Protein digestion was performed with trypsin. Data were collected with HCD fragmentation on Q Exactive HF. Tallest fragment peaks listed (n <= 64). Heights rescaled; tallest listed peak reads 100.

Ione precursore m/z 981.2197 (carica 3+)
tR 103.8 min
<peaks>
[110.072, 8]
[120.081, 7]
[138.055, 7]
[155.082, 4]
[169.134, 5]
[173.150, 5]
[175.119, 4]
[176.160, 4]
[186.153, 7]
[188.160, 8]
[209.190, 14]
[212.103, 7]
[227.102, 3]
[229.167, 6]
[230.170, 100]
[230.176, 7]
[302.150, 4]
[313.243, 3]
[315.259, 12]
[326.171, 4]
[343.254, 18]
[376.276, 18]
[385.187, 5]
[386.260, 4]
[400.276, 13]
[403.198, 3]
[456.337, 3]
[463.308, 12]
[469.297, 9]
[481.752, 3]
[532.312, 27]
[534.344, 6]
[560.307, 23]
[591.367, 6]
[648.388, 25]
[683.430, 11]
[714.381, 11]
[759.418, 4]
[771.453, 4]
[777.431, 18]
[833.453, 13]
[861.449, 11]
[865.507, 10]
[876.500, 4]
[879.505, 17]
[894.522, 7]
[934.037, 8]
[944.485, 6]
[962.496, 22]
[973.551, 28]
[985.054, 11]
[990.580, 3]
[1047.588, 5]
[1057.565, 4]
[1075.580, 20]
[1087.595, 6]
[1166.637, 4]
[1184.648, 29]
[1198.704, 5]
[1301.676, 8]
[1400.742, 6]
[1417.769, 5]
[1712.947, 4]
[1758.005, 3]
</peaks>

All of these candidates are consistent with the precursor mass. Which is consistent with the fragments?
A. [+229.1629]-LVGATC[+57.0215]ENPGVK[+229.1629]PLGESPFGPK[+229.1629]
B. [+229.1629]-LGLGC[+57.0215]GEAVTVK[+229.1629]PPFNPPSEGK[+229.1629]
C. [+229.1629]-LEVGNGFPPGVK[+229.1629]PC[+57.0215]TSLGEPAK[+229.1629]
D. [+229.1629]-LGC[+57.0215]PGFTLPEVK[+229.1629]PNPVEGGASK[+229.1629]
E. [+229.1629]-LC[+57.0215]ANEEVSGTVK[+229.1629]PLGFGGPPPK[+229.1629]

Answer: D, [+229.1629]-LGC[+57.0215]PGFTLPEVK[+229.1629]PNPVEGGASK[+229.1629]. Per candidate, the matched b and y ions number 3 for A, 3 for B, 2 for C, 25 for D and 3 for E.

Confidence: 99%
Fragment matches: cleaved tag 230.170; y10+ 1184.648; y8+ 973.551; a3+ 532.312; y5+ 648.388; b3+ 560.307; b7+ 962.496; b8+ 1075.580; b1+ 343.254; y1+ 376.276; y6+ 777.431; b12++ 879.505; b2+ 400.276; a6+ 833.453; a1+ 315.259; y2+ 463.308; internal PEVK[+229.1629] 683.430; b5+ 714.381; b14++ 985.054; b6+ 861.449; y14++ 934.037; b10+ 1301.676; Imm-F 120.081; internal PEVK[+229.1629]PN 894.522; internal PN 212.103; y9+ 1087.595; y4+ 591.367; b11+ 1400.742; b7-H2O+ 944.485; y3+ 534.344; a8+ 1047.588; y7+ 876.500; b8-H2O+ 1057.565; internal PEV 326.171; internal PG 155.082; y6-H2O+ 759.418; internal PGF 302.150; y10-H2O+ 1166.637; y11++ 771.453; internal PE 227.102; y15++ 990.580; internal PGFT 403.198; b12+ 1758.005